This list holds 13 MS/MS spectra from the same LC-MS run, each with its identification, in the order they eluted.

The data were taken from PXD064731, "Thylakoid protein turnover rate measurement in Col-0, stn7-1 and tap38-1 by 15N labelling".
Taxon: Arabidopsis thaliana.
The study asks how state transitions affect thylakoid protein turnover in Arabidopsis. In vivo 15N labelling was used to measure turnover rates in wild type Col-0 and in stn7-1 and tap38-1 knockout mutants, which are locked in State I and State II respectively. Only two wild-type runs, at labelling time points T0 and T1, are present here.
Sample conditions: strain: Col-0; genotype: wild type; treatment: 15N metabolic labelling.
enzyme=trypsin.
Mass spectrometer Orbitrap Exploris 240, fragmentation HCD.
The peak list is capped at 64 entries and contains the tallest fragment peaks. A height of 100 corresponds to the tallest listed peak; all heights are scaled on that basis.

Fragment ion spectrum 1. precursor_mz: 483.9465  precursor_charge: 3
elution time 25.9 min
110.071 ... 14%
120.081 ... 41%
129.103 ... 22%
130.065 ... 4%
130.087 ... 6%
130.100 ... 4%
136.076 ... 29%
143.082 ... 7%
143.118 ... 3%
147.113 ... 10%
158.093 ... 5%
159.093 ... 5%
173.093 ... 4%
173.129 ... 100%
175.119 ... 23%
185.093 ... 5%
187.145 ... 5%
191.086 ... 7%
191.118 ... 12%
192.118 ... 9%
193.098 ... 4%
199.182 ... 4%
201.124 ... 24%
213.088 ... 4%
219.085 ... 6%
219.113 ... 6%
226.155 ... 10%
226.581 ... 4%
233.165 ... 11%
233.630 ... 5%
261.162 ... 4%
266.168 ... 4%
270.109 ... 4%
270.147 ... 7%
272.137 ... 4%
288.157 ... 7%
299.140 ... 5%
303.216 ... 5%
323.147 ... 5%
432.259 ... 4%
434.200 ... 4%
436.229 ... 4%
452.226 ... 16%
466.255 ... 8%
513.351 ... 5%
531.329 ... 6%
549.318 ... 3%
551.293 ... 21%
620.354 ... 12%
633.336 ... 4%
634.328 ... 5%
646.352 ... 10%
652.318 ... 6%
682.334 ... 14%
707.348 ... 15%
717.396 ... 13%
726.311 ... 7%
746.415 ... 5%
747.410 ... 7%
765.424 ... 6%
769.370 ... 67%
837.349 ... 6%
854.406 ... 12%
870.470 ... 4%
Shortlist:
* NAHLIAIADVEKR - confident, 99%
Mods: none
Chemical formula: C63H108N20O19
Mass error: +5.3 ppm
Bond coverage: 10 of 12
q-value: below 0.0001
Order not shown by the fragments: N1-H3
Peak annotations:
110.071	imm H
158.093	a2
175.119	y1
266.168	y4++
303.216	y2
323.147	b3
432.259	y3
436.229	b4
531.329	y4
549.318	b5
620.354	b6
646.352	y5
717.396	y6

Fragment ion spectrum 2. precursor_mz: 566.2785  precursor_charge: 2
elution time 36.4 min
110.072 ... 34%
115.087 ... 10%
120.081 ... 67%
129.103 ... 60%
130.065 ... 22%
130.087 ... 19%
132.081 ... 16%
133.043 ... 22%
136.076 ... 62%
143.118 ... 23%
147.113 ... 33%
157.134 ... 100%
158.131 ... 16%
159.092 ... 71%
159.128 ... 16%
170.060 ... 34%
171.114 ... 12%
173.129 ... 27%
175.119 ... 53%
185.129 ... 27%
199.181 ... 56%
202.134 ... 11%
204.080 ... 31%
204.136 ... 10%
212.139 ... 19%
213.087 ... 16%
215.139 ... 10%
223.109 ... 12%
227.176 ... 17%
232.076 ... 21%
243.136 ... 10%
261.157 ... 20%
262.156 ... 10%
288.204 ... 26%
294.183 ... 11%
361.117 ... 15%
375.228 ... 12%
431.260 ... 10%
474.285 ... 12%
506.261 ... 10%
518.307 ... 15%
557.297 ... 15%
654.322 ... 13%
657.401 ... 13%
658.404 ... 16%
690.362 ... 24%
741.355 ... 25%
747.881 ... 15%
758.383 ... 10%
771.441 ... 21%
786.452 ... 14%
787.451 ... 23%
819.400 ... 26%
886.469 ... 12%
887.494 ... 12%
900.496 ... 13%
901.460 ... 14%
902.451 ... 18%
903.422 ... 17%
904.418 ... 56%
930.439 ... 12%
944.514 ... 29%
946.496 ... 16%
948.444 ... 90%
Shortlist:
* C(cam)AEPWIEVK - fairly confident, 95%
Mods: carbamidomethylation on C1
Chemical formula: C51H78N12O15S
Mass error: -0.5 ppm
Bond coverage: 4 of 8
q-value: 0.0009
Protein's organism: Arabidopsis thaliana
Order not shown by the fragments: C1-A2, P4-I6, E7-V8
Peak annotations:
129.103	y1-H2O
130.087	y1-NH3
133.043	a1
147.113	y1
159.092	imm W
204.080	a2
232.076	b2
361.117	b3
375.228	y3
771.441	y6
900.496	y7

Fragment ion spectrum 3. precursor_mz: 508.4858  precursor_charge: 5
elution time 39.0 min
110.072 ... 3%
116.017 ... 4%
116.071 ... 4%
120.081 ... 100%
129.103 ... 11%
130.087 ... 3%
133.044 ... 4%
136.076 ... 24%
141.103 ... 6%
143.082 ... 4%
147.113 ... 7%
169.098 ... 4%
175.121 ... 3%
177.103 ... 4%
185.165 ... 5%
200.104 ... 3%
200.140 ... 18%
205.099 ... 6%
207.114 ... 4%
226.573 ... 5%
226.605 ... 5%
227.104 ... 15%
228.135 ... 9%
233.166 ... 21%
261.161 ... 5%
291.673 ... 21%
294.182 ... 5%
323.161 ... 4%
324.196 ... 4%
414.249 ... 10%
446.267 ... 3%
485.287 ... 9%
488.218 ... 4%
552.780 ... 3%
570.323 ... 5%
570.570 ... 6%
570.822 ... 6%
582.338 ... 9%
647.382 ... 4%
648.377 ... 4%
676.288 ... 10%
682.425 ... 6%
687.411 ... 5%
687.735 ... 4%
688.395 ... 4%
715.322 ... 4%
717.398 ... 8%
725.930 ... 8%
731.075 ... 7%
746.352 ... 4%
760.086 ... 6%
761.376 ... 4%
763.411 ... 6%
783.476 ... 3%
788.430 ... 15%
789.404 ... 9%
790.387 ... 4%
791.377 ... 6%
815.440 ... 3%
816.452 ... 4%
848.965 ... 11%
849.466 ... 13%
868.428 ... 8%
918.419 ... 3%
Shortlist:
* LFSMDRPAGLSSSLRPLKPAAAPR - fairly confident, 90%
Mods: none
Chemical formula: C112H188N34O31S
Mass error: +1.0 ppm
Bond coverage: 8 of 23
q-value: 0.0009
Order not shown by the fragments: L1-F2, M4-L10, S12-K18, A21-P23
Peak annotations:
120.081	imm F
175.121	y1
233.166	a2
261.161	b2
291.673	y6++
414.249	y4
485.287	y5
582.338	y6
682.425	y13++
725.930	y14++
731.075	y21+++
760.086	y22+++

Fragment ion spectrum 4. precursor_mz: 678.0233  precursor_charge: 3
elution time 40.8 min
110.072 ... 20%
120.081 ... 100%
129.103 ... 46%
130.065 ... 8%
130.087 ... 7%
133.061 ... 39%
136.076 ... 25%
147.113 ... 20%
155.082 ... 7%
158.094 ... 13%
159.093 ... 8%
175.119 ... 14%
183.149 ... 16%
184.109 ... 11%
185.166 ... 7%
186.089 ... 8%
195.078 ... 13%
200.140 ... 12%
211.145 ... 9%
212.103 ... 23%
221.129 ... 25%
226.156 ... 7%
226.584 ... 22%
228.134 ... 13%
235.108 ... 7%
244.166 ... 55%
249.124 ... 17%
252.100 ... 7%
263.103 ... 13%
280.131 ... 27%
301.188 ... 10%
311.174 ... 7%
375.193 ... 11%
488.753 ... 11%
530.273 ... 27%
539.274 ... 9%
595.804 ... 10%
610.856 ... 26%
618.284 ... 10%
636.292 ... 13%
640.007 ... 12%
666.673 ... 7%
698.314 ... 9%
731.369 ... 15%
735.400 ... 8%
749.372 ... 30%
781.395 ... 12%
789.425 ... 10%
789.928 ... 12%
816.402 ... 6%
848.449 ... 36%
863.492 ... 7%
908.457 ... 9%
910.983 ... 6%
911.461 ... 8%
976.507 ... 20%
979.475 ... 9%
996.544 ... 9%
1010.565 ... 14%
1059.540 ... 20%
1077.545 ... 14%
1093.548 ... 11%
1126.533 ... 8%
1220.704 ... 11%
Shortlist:
* NPGSVNQDPIFKQYSLPK - fairly confident, 90%
Mods: none
Chemical formula: C92H142N24O28
Mass error: +2.7 ppm
Bond coverage: 9 of 17
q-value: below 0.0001
Order not shown by the fragments: G3-V5, N6-D8, P9-I10, Q13-L16
Peak annotations:
120.081	imm F
129.103	y1-H2O
130.087	y1-NH3
136.076	imm Y
147.113	y1
184.109	a2
195.078	b2-NH3
212.103	b2
226.156	y2-H2O
244.166	y2
252.100	b3-NH3
610.856	y10++
640.007	y17+++
735.400	y6
789.425	y13++
789.928	y13++ iso1
863.492	y7
910.983	y16++
1010.565	y8
1220.704	y10

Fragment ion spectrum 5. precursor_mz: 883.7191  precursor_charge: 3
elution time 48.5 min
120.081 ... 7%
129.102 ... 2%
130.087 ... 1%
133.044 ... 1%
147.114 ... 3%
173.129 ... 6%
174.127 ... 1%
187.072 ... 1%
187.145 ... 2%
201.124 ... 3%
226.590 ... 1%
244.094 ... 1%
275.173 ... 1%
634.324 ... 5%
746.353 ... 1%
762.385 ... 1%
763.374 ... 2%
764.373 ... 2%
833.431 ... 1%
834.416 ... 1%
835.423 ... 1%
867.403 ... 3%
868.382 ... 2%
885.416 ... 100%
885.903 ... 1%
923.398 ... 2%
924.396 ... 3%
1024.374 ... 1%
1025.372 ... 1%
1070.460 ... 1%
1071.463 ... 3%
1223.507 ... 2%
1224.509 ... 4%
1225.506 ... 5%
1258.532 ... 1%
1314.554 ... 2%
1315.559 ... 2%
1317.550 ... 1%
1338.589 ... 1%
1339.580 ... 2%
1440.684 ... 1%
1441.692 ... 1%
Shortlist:
* TVFREEAC(cam)DDLGGEFC(cam)EPDFQK - fairly confident, 90%
Mods: carbamidomethylation on C8 and carbamidomethylation on C16
Chemical formula: C113H165N29O41S2
Mass error: +7.4 ppm
Bond coverage: 10 of 21
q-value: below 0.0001
Order not shown by the fragments: T1-V2, F3-E6, C8-D10, L11-E14, P18-F20
Peak annotations:
120.081	imm F
129.102	y1-H2O
130.087	y1-NH3
133.044	imm C(cam)
147.114	y1
173.129	a2
201.124	b2
275.173	y2
634.324	y5
762.385	b6
763.374	y6
833.431	b7
923.398	y7
1070.460	y8
1223.507	b10

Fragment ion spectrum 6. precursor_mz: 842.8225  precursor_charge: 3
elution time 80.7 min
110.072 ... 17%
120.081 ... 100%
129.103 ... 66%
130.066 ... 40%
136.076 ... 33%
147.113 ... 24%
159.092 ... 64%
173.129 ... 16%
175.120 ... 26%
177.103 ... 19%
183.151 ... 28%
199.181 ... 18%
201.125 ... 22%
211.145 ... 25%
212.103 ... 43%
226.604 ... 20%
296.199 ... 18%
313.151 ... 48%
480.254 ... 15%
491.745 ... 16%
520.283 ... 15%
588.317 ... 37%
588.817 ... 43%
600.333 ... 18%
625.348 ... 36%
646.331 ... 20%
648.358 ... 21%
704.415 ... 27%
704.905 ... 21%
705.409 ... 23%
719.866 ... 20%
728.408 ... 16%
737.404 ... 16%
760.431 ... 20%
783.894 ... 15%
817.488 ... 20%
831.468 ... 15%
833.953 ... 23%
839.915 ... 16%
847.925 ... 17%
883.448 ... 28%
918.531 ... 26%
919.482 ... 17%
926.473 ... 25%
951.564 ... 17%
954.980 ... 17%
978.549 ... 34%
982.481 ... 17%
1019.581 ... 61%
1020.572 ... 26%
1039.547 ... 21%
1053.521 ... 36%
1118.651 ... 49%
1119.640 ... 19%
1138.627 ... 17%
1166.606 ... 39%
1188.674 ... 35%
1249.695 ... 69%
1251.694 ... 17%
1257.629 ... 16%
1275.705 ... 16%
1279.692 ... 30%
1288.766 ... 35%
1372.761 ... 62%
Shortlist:
* KLKPVEGAQWTGIVTTIAIEMLK - fairly confident, 90%
Mods: none
Chemical formula: C116H196N28O32S
Mass error: +6.5 ppm
Bond coverage: 10 of 22
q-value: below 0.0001
Order not shown by the fragments: K1-Q9, W10-T11, A18-I19, E20-L22
Peak annotations:
129.103	y1-H2O
147.113	y1
159.092	imm W
520.283	y4
648.358	b12++
704.415	y6
704.905	b13++
705.409	b13++ iso1
817.488	y7
918.531	y8
951.564	b9
1019.581	y9
1118.651	y10
1119.640	b10-H2O
1288.766	y12
1372.761	y13-NH3

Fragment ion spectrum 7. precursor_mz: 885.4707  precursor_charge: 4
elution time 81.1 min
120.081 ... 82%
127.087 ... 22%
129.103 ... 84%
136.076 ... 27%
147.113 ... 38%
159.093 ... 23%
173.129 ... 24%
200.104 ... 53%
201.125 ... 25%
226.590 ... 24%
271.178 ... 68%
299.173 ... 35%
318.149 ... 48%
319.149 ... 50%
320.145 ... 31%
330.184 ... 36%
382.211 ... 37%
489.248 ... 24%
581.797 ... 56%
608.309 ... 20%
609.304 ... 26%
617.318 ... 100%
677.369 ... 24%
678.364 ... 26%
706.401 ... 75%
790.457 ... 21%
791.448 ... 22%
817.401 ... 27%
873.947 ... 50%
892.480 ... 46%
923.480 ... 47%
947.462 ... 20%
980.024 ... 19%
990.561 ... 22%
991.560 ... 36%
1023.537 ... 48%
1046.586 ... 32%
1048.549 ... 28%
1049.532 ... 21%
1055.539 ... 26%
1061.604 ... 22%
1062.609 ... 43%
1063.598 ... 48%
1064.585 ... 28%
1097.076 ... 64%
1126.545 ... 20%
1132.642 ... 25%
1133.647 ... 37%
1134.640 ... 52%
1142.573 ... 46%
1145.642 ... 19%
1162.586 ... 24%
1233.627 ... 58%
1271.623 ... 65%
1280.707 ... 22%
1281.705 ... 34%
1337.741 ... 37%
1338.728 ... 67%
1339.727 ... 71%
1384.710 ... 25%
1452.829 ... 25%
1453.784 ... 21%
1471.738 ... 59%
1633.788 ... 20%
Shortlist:
* LGLAEHIQDANAIFSLVLDEEDVNSIQEVTKK - fairly confident, 90%
Mods: none
Chemical formula: C155H252N40O54
Mass error: +9.4 ppm
Bond coverage: 13 of 31
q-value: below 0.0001
Order not shown by the fragments: G2-A10, D19-D22, N24-K31
Peak annotations:
120.081	imm F
129.103	y1-H2O
147.113	y1
299.173	NAI internal
581.797	b11++
608.309	b12-H2O++
617.318	b12++
817.401	y14++
873.947	y15++
923.480	y16++
980.024	y17++
1023.537	y18++
1046.586	y9
1048.549	b10
1097.076	y19++
1142.573	y31+++
1145.642	y10
1162.586	b11
1233.627	b12
1633.788	y14

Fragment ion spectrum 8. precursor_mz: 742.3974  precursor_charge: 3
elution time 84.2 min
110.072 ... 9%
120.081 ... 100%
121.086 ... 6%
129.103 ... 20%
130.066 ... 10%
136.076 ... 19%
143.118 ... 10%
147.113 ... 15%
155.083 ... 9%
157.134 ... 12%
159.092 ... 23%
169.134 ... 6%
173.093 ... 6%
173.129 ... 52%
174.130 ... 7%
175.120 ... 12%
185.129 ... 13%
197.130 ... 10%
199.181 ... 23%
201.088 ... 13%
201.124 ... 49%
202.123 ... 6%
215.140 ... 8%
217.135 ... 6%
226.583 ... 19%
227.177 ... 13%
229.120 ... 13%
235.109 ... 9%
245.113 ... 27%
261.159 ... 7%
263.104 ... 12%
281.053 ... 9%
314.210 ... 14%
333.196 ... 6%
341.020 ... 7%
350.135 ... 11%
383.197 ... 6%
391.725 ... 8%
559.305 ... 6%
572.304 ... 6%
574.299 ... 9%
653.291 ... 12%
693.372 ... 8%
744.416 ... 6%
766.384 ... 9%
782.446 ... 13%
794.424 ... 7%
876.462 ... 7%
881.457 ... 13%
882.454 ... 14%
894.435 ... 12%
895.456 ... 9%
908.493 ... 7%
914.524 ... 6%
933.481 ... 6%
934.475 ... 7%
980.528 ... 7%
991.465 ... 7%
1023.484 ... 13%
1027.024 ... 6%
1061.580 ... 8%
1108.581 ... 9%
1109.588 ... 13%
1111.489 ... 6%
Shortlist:
* EAVTFGVTGAALGAVSTAAFAWK - fairly confident, 90%
Mods: none
Chemical formula: C103H157N25O30
Mass error: +7.9 ppm
Bond coverage: 9 of 22
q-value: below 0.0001
Order not shown by the fragments: E1-A2, V3-A10, A11-L12, G13-A14, A18-A21
Peak annotations:
120.081	imm F
121.086	imm F iso1
129.103	y1-H2O
147.113	y1
159.092	imm W
173.093	a2
201.088	b2
333.196	y2
383.197	b4-H2O
693.372	y6
794.424	y7
881.457	y8
882.454	y8 iso1
933.481	b10
980.528	y9
1108.581	y11

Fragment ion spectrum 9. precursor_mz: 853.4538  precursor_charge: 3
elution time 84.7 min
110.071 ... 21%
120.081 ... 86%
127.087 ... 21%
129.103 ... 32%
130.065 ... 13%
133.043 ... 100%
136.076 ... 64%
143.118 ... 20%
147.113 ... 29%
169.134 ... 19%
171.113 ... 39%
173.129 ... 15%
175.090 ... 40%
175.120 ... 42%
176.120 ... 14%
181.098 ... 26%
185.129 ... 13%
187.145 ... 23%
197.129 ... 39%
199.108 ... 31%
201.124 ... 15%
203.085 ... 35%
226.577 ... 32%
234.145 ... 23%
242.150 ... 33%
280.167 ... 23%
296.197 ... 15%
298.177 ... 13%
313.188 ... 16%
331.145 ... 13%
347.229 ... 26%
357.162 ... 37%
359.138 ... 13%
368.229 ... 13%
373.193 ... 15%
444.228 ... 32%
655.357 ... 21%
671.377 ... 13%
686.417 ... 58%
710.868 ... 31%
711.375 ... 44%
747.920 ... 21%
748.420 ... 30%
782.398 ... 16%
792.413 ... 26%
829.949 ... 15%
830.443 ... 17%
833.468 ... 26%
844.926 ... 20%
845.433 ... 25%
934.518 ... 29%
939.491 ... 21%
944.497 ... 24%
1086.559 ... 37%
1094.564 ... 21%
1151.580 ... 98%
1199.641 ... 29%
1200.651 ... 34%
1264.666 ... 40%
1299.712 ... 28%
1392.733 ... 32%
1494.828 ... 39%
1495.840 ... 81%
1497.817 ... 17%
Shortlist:
* ITC(cam)PTVAGTYPVVLFFHGFYLR - fairly confident, 90%
Mods: carbamidomethylation on C3
Chemical formula: C124H180N28O29S
Mass error: +8.0 ppm
Bond coverage: 7 of 21
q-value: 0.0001
Order not shown by the fragments: I1-Y10, P11-V13, G18-L21
Peak annotations:
110.071	imm H
120.081	imm F
133.043	imm C(cam)
136.076	imm Y
175.120	y1
187.145	a2
197.129	b2-H2O
280.167	PTV-H2O internal
296.197	PVV internal
298.177	PTV internal
357.162	b3-H2O
359.138	TC(cam)P internal
655.357	y5
747.920	y12++
748.420	y12++ iso1
782.398	b8-H2O
792.413	y6
939.491	y7
1086.559	y8
1199.641	y9
1200.651	y9 iso1
1494.828	y12

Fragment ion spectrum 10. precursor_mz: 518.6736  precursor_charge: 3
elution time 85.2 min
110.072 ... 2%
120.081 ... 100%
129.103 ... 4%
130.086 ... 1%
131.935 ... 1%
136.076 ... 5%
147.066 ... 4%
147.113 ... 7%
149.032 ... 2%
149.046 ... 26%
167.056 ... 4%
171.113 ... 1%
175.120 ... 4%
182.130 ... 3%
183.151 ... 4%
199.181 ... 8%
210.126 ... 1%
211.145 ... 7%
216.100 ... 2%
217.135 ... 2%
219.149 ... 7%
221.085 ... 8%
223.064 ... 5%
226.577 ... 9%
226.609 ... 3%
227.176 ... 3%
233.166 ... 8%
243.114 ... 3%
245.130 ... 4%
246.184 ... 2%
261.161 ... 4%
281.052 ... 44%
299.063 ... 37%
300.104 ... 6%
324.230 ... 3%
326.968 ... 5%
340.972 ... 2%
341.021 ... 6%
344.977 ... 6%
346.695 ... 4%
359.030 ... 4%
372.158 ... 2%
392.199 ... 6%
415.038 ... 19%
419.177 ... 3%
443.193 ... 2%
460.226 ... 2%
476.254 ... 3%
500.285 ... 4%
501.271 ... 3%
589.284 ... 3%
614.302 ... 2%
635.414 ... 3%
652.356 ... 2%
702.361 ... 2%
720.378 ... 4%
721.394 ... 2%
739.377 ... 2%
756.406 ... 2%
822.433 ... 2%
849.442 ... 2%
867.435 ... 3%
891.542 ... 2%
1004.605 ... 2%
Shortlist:
* LIPLIIGAQYLIVK - fairly confident, 90%
Mods: none
Chemical formula: C77H132N16O17
Mass error: +2.1 ppm
Bond coverage: 7 of 13
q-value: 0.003
Order not shown by the fragments: G7-Q9, Y10-I12
Peak annotations:
129.103	y1-H2O
130.086	y1-NH3
136.076	imm Y
147.113	y1
199.181	a2
227.176	b2
246.184	y2
324.230	b3
635.414	y5
891.542	y8
1004.605	y9

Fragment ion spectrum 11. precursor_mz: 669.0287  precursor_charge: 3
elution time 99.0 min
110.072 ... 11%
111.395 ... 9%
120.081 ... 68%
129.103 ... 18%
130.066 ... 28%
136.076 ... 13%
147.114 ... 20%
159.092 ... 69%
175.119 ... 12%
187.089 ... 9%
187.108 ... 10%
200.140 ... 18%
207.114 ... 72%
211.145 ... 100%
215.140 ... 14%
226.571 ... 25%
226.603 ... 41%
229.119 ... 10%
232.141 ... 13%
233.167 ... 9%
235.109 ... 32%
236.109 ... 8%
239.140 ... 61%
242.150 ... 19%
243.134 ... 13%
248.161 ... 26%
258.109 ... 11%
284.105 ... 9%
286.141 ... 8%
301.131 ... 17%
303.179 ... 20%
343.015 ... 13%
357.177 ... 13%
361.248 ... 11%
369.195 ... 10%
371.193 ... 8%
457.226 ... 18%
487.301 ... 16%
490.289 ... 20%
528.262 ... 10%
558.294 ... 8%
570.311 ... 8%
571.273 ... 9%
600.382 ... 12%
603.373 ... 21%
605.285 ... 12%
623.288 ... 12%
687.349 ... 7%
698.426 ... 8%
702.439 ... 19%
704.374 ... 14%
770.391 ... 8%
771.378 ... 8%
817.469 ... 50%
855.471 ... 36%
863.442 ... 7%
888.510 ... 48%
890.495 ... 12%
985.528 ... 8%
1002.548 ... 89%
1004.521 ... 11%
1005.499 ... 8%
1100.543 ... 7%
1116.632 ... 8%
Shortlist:
* SFIQEVWNLADVIEITK - confident, 99%
Mods: none
Chemical formula: C93H145N21O28
Mass error: +3.7 ppm
Bond coverage: 11 of 16
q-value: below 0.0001
Protein's organism: Arabidopsis thaliana
Order not shown by the fragments: S1-F2, I3-E5, W7-L9
Peak annotations:
120.081	imm F
129.103	y1-H2O
147.114	y1
159.092	imm W
207.114	a2
235.109	b2
248.161	y2
286.141	ADV internal
357.177	QEV internal
361.248	y3
371.193	IQE internal
490.289	y4
603.373	y5
605.285	b5
702.439	y6
704.374	b6
817.469	y7
888.510	y8
1100.543	b9-NH3

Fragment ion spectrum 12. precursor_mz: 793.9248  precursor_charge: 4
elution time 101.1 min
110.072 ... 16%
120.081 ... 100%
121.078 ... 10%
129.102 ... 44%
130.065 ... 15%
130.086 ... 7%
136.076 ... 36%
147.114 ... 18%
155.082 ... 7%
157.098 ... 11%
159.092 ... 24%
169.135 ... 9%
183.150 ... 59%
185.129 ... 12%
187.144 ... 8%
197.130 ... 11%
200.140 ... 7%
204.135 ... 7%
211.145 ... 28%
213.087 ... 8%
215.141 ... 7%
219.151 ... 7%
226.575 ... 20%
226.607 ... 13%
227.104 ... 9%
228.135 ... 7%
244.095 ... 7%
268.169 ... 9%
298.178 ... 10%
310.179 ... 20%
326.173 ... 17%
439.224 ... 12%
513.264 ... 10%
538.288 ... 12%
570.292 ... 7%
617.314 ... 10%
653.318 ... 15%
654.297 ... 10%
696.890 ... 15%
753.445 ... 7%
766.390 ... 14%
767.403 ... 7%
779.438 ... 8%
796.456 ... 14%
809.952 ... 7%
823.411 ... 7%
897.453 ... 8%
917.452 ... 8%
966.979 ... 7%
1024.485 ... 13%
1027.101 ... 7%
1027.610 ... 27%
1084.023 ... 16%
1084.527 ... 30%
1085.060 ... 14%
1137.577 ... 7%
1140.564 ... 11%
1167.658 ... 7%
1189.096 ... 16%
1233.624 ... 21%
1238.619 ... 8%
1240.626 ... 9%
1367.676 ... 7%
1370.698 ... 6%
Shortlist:
* GVENLLAVPISFVSEHIETLEEIDVEYK - fairly confident, 90%
Mods: none
Chemical formula: C144H226N32O48
Mass error: +14.9 ppm
Bond coverage: 17 of 27
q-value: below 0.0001
Order not shown by the fragments: G1-V2, E3-L5, L6-V8, S11-F12, S14-I17
Peak annotations:
110.072	imm H
120.081	imm F
129.102	a2
130.086	y1-NH3
136.076	imm Y
147.114	y1
157.098	b2
169.135	VP-CO internal
183.150	PI-CO internal
185.129	LA internal
187.144	TL-CO internal
197.130	VP internal
200.140	NL-CO internal
211.145	PI internal
215.141	TL internal
228.135	NL internal
244.095	EN internal
298.178	PIS internal
310.179	y2
439.224	y3
513.264	b5
538.288	y4
653.318	y5
766.390	y6
779.438	b8-NH3
796.456	b8
917.452	y15++
966.979	y16++
1024.485	y8
1084.023	y18++
1084.527	y18++ iso1
1137.577	y9
1140.564	y19++
1189.096	y20++
1238.619	y10
1367.676	y11

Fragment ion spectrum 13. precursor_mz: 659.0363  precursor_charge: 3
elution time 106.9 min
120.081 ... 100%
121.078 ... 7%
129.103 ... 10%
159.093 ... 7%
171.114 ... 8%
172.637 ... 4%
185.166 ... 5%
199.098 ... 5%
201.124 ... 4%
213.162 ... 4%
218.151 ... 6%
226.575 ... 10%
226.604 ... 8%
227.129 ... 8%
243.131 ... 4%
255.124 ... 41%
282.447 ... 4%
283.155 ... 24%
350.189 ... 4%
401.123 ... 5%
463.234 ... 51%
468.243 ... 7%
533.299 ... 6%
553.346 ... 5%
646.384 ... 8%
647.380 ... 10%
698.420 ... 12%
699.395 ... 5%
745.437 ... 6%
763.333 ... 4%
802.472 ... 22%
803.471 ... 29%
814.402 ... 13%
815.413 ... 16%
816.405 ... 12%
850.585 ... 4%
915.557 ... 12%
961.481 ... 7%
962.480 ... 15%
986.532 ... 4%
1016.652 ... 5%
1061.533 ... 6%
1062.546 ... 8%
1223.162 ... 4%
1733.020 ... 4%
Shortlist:
* VPIEIM(ox)DFVIGVLDSIAK - fairly confident, 90%
Mods: oxidation on M6
Chemical formula: C91H151N19O27S
Mass error: +6.2 ppm
Bond coverage: 8 of 17
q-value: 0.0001
Order not shown by the fragments: V1-D7, D14-I16, A17-K18
Peak annotations:
120.081	imm F
129.103	y1-H2O
201.124	y2-NH3
218.151	y2
533.299	y5
646.384	y6
745.437	y7
802.472	y8
814.402	b7
915.557	y9
961.481	b8